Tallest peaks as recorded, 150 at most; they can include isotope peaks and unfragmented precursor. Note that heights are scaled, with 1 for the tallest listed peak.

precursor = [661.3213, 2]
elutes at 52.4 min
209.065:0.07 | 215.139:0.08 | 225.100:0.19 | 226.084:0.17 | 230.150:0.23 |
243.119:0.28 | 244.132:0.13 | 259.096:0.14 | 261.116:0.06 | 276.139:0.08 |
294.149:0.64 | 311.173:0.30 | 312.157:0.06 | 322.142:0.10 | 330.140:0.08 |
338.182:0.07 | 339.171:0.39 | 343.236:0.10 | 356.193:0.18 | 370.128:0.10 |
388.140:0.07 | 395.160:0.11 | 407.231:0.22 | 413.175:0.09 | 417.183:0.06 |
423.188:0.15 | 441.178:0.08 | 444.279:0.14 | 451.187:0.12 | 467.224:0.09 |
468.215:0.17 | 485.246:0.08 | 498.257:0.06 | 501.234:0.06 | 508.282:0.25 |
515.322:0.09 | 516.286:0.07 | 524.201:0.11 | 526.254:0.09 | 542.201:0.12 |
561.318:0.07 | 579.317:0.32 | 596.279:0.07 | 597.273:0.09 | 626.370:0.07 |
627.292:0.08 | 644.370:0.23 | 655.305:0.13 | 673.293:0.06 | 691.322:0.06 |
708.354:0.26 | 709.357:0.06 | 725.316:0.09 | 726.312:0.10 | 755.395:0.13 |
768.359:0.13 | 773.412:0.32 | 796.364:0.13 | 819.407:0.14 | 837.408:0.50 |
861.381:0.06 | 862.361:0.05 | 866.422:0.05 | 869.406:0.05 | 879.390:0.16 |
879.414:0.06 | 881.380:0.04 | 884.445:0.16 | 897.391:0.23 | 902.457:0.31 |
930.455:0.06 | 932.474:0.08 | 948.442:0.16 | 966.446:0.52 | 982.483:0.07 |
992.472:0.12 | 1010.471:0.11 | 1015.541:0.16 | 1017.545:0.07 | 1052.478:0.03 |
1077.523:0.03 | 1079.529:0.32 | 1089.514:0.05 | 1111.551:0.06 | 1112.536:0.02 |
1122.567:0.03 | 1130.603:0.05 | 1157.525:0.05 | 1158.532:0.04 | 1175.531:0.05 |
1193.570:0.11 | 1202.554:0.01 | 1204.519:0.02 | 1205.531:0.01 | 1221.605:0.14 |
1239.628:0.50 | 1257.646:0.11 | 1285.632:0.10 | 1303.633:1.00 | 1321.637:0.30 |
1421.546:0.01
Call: QNLEEEATIM(+15.99)K, 99%
Formula: C54H92N14O22S | Monoisotopic mass: 1320.6231 Da | Bonds covered: 10 of 10 | Protein match: NADH dehydrogenase [ubiquinone] 1 alpha subcomplex subunit 13 (ndufa13.L, Q66KN4) | Protein's organism: Xenopus laevis | Observed mass: 1320.628 Da | Residues whose order the peaks leave open: none
Fragment assignments: 294.149 -> y2; 966.446 -> y8; 837.408 -> y7; 1079.529 -> y9; 579.317 -> y5; 1321.637 -> prec; 708.354 -> y6; 508.282 -> y4; 897.391 -> b8-H2O; 230.150 -> y2-CH4SO; 407.231 -> y3; 225.100 -> b2-H2O; 356.193 -> b3; 226.084 -> b2-NH3; 948.442 -> y8-H2O; 444.279 -> y4-CH4SO; 1010.471 -> b9-H2O; 1193.570 -> y10; 343.236 -> y3-CH4SO; 467.224 -> b4-H2O; 725.316 -> b6-H2O; 515.322 -> y5-CH4SO; 276.139 -> y2-H2O; 338.182 -> b3-H2O; 709.357 -> y6 13C; 1157.525 -> b10-H2O; 1175.531 -> b10; 1158.532 -> b10-H2O 13C

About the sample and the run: Sample organism: Xenopus laevis. Experimental condition: material: chromatin immunoprecipitate from sperm nuclei replicated in egg extract; extract: formaldehyde cross-linked chromatin immunoprecipitation, in-gel tryptic digest. Digestion: trypsin. The peptides were measured on TripleTOF 4600.